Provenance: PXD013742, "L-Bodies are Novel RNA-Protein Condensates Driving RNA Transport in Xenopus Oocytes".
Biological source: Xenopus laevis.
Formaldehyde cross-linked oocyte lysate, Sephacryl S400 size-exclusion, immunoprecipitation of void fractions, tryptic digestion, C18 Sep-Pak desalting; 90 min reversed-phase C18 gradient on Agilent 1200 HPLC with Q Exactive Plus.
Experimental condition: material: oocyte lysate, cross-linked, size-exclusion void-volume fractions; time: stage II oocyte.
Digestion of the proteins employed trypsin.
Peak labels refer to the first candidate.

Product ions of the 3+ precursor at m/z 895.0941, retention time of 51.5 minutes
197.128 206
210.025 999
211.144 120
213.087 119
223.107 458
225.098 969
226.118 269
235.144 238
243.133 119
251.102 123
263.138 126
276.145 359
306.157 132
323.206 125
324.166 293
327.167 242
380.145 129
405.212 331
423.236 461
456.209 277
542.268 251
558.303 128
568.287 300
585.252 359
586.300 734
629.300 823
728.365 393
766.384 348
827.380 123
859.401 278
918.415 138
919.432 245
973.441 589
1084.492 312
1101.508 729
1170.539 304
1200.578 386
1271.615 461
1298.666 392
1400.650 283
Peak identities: b2 225.098, int(VY-CO) 235.144, int(EL) 243.133, int(VY) 263.138, b3-H2O 306.157, b3 324.166, int(PTQ) 327.167, y3 405.212, b4 423.236, int(PTQE) 456.209, y4 542.268, a5 558.303, b5-H2O 568.287, int(PTQEE) 585.252, b5 586.300, y5 629.300, y6 728.365, b7-H2O 766.384, y7 859.401, y8 973.441, y9-NH3 1084.492, y9 1101.508, b10 1170.539, y10 1200.578, y11 1271.615, y12 1400.650
Call: HSVVYPTQEELEAVQNMVSHTER
Confidence: 99%
Other contenders: nothing close
Modified residues: none
Chemical formula: C114H179N33O40S
Theoretical neutral mass: 2682.2708 Da
Precursor mass error: -3.8 ppm
Matched intensity: 72%
Bond coverage: 15 of 22
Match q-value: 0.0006
Precursor neutral mass: 2682.260 Da